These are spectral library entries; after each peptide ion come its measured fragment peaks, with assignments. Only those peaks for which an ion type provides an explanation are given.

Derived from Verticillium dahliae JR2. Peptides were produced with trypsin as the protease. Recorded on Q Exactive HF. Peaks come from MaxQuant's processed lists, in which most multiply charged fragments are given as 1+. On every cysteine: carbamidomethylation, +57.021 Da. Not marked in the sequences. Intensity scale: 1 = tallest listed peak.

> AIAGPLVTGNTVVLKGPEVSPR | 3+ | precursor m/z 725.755
155.082 / 0.11 = internal-GP
157.134 / 0.70 = a2+
175.119 / 0.04 = y1+
183.113 / 0.03 = internal-VT-H2O
183.149 / 0.24 = internal-PL-CO
185.129 / 0.39 = b2+
185.165 / 0.06 = internal-LV-CO
186.126 / 0.04 = internal-KG
201.124 / 0.05 = internal-VT
211.144 / 0.24 = internal-PL
213.160 / 0.04 = internal-LV
226.119 / 0.19 = internal-AGP
242.150 / 0.04 = internal-IAG
256.165 / 0.08 = b3+
268.165 / 0.21 = internal-GPL
272.173 / 0.06 = y2+
273.118 / 0.05 = internal-TGN
310.212 / 0.07 = internal-PLV
339.202 / 0.15 = internal-IAGP
359.204 / 0.10 = y3+
367.233 / 0.05 = internal-GPLV
374.168 / 0.03 = internal-TGNT
458.271 / 0.13 = y4+
684.371 / 0.26 = y6+
741.389 / 1.00 = y7+
869.486 / 0.50 = y8+
932.050 / 0.05 = y18++
960.543 / 0.08 = y19++
982.575 / 0.35 = y9+
1081.638 / 0.44 = y10+
1180.706 / 0.15 = y11+
1281.763 / 0.04 = y12+
1452.822 / 0.29 = y14+
1553.864 / 0.86 = y15+
1652.933 / 0.51 = y16+
1766.021 / 0.13 = y17+
1863.076 / 0.10 = y18+
1864.076 / 0.20 = y18+ isotope
1991.135 / 0.20 = y20+
Estimated confidence: 0.99

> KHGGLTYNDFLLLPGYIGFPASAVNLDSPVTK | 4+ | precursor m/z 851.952
233.165 / 0.04 = internal-FL-CO
238.118 / 0.11 = internal-PAS-H2O
248.161 / 0.16 = y2+
256.128 / 0.08 = internal-PAS
261.159 / 0.04 = internal-FL
298.174 / 0.04 = internal-PVT
318.144 / 0.39 = internal-PGY
327.167 / 0.08 = internal-PASA
377.146 / 0.04 = internal-NDF
426.233 / 0.05 = internal-PASAV
431.230 / 0.17 = internal-LPGY
444.282 / 0.34 = y4+
488.252 / 0.17 = internal-PGYIG
531.315 / 0.39 = y5+
540.281 / 0.07 = internal-PASAVN
635.320 / 0.37 = internal-PGYIGF
646.340 / 0.41 = y6+
759.425 / 0.24 = y7+
856.440 / 0.10 = y8-NH3+
873.467 / 0.65 = y8+
972.534 / 0.24 = y9+
986.472 / 0.24 = b9+
1043.574 / 0.08 = y10+
1105.542 / 0.06 = a10+
1130.605 / 0.19 = y11+
1133.539 / 0.32 = b10+
1201.635 / 0.11 = y12+
1218.628 / 0.10 = a11+
1228.607 / 0.07 = b11-H2O+
1246.620 / 0.71 = b11+
1280.679 / 0.11 = y13-H2O+
1298.693 / 0.80 = y13+
1314.683 / 0.05 = b25-H2O++
1331.711 / 0.05 = a12+
1342.676 / 0.06 = b12-NH3+
1359.704 / 0.76 = b12+
1472.789 / 1.00 = b13+
1502.785 / 0.08 = y15+
1789.914 / 0.08 = b16+
1932.992 / 0.13 = y19+
1960.025 / 0.07 = b18+
2107.091 / 0.10 = b19+
Estimated confidence: 0.99

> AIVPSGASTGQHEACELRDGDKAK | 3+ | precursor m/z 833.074
185.092 / 0.04 = internal-PS
185.129 / 0.48 = b2+
218.150 / 0.04 = y2+
224.104 / 0.03 = internal-PSG-H2O
242.113 / 0.05 = internal-PSG
256.201 / 0.07 = a3+
284.196 / 0.10 = b3+
313.150 / 0.08 = internal-PSGA
346.245 / 0.13 = y3+
501.230 / 0.01 = internal-PSGAST
518.293 / 0.08 = y5+
633.315 / 0.02 = y6+
902.506 / 0.01 = y8+
942.916 / 0.02 = y17-NH3++
1049.971 / 0.02 = y20-H2O++
1262.619 / 0.03 = y11+
1391.657 / 0.02 = y12+
1528.710 / 0.03 = y13+
1713.807 / 0.06 = y15+
1796.827 / 0.01 = y16-H2O+
1814.831 / 0.05 = y16+
1901.870 / 0.11 = y17+
1972.908 / 0.02 = y18+
2029.941 / 0.13 = y19+
2116.965 / 0.18 = y20+
2196.006 / 0.14 = y21-H2O+
2214.023 / 1.00 = y21+
2313.087 / 0.04 = y22+
Estimated confidence: 0.99